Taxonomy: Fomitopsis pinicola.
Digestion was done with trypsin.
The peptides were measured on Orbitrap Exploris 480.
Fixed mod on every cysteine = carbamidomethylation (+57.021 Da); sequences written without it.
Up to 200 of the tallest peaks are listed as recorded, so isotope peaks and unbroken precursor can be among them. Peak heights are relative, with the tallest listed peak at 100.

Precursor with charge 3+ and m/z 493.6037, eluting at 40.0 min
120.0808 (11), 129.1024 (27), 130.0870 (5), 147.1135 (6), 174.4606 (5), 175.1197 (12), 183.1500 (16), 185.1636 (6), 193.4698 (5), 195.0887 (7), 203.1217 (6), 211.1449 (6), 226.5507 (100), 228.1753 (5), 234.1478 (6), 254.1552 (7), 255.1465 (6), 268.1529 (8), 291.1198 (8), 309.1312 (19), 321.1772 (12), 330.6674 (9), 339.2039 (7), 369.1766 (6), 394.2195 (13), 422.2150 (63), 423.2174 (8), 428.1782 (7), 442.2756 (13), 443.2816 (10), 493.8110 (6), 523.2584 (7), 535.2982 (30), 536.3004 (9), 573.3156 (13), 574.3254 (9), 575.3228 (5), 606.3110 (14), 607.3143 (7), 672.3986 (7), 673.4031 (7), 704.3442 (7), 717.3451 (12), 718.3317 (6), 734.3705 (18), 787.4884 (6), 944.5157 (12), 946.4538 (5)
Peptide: HGNIIPIQGDISSK
Confidence: 99%
Modified residues: none | Molecular formula: C64H107N19O21 | Theoretical neutral mass: 1477.7889 Da | Precursor mass error: +0.3 ppm | Matched intensity: 52% | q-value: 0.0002 | Observed mass: 1477.789 Da | Residues whose order the peaks leave open: H1-G2, P6-I7, G9-I11
Ions assigned:
y1: 147.11
y2: 234.15
y3: 321.18
y6: 606.31
y7: 734.37
y9: 944.52
b2: 195.09
b3: 309.13
b4: 422.22
b5: 535.30
b5^2: 268.15
y1-H2O: 129.10
y1-NH3: 130.09
y7-NH3: 717.35
b3-H2O: 291.12
a4: 394.22
internal IP-CO: 183.15
internal IP: 211.14
internal PIQ: 339.20
b4 M+1: 423.22
b5 M+1: 536.30
y6 M+1: 607.31